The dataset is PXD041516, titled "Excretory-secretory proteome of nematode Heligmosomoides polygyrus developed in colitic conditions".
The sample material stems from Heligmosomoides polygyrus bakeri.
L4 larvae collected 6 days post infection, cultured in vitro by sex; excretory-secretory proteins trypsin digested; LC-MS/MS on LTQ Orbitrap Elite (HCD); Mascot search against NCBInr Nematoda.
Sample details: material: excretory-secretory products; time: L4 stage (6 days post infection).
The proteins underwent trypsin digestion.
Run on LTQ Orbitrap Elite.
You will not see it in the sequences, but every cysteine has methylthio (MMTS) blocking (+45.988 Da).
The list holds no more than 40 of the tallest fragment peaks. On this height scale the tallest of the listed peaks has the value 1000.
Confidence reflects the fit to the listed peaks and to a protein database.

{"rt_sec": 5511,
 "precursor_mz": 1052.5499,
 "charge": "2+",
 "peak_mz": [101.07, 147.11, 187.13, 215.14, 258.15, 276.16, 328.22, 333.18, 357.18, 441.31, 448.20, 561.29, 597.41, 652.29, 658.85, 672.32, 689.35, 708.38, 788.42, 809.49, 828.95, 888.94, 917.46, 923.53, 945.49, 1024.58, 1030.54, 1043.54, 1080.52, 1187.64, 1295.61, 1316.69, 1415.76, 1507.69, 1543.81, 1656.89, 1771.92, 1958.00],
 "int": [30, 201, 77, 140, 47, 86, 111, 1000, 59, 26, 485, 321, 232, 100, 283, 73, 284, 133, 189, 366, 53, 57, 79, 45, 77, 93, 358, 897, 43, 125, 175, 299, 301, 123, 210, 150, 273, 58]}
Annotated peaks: 147.11 y1, 215.14 b2, 258.15 y2-H2O, 276.16 y2, 328.22 b3, 333.18 y3, 357.18 internal EVQ, 441.31 b4, 448.20 y4, 561.29 y5, 597.41 b5, 658.85 b11²⁺, 672.32 y6-NH3, 689.35 y6, 708.38 b12²⁺, 788.42 y7, 809.49 b7, 828.95 b14²⁺, 888.94 y15²⁺, 917.46 y8, 923.53 b8, 945.49 y16²⁺, 1024.58 b9, 1043.54 precursor-H2O²⁺, 1080.52 y9, 1187.64 b10, 1295.61 y11, 1316.69 b11, 1415.76 b12, 1507.69 y13, 1543.81 b13, 1656.89 b14, 1771.92 b15, 1958.00 b17
Best candidate: TLILRPDNTYEVQIDGEK
Confidence in the match: very strong
Modified residues: none
Formula: C92H150N24O32
Mass error: +0.2 ppm
Share of listed intensity explained: 93%
Neutral mass: 2103.085 Da
Termini: one end was not made by the enzyme
Stretches of unproven order: T1-L2, P6-D7